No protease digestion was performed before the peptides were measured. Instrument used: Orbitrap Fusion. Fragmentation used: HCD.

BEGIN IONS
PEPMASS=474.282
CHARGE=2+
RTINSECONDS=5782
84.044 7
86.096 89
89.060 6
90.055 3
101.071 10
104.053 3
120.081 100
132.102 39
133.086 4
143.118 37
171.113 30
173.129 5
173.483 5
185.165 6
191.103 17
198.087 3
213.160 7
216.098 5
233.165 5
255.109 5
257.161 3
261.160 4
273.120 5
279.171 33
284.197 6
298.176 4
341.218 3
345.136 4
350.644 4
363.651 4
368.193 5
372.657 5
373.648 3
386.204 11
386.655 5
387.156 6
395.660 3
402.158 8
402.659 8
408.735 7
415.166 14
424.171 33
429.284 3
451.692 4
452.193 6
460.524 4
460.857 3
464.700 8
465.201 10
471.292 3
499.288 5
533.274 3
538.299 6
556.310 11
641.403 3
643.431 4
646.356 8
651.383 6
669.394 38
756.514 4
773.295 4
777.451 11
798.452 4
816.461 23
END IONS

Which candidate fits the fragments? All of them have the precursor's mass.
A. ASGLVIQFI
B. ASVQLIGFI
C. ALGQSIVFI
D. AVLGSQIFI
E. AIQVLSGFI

D: AVLGSQIFI. The counts of b and y ions that match are 5 for A, 6 for B, 4 for C, 9 for D and 4 for E.

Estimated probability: 98%
Marked peaks: y1 = 132.10 | y2 = 279.17 | y7 = 777.45 | b2 = 171.11 | b3 = 284.20 | b4 = 341.22 | b6 = 556.31 | b7 = 669.39 | b8 = 816.46 | y2-H2O = 261.16 | y6-H2O = 646.36 | b6-H2O = 538.30 | b7-H2O = 651.38 | b8-H2O = 798.45 | a2 = 143.12 | internal VL-CO = 185.17 | internal SQ-H2O = 198.09 | internal VL = 213.16 | internal SQ = 216.10 | internal GSQ-H2O = 255.11 | internal GSQ = 273.12 | internal LGSQ = 386.20 | Imm-Q-NH3 = 84.04 | Imm-L/I = 86.10 | Imm-Q = 101.07 | Imm-F = 120.08